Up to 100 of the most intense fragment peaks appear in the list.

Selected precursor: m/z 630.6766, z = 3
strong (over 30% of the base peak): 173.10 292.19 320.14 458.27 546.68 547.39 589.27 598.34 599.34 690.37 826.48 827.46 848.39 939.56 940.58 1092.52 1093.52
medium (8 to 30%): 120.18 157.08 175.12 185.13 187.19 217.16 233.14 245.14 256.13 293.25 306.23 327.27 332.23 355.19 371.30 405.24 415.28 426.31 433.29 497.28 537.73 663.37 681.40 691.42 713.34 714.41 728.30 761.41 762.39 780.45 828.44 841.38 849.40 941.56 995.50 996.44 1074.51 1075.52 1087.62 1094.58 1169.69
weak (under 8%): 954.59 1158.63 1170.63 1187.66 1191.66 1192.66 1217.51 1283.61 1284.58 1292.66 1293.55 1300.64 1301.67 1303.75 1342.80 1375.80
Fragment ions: immonium F at 120.18, a2 or y1-18 at 157.08, y1 at 175.12, b2 at 185.13, b3 at 256.13, b4 at 327.27, y3 at 371.30, b5 at 426.31, y4 at 458.27, b6 at 497.28, y10-18^2 at 537.73, y10^2 at 546.68, y5 at 589.27, b7 at 598.34, b8-18 at 681.40, y6 at 690.37, y6 13C at 691.42, y7 at 761.41, b9-18 at 780.45, y8 at 848.39, y8 13C at 849.40, y9 at 995.50, y9 13C at 996.44, y10-18 at 1074.51, y10-18 13C at 1075.52, y10 at 1092.52, y10 13C at 1093.52, y11 at 1191.66, y11 13C at 1192.66, b14-18 at 1283.61, b14-18 13C at 1284.58, y12 at 1292.66, y12 13C at 1293.55, b14 at 1301.67
Possible sequences:
1) LAAAVATTVPFSATMSPVR (high, 99%)
Modified residues: none
Theoretical neutral mass: 1889.0081 Da
Mass error: -0.1 ppm
Cleavages seen: 16 of 18
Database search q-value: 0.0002
Organism: Mus musculus
Measured neutral mass: 1889.008 Da
Order taken from the database: L1-A2, P17-V18

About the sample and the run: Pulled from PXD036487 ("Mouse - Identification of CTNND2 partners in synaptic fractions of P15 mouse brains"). Sample organism: Mus musculus. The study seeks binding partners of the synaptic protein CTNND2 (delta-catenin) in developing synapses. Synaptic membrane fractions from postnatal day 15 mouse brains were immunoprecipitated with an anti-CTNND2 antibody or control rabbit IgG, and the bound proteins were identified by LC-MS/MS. Recorded for this sample: strain: Swiss; material: brain synaptic membrane fraction; time: postnatal day 15. Proteins were subjected to digestion with trypsin. Instrument: Orbitrap Fusion, HCD. Low-resolution MS/MS; allow 0.5 m/z on fragment masses.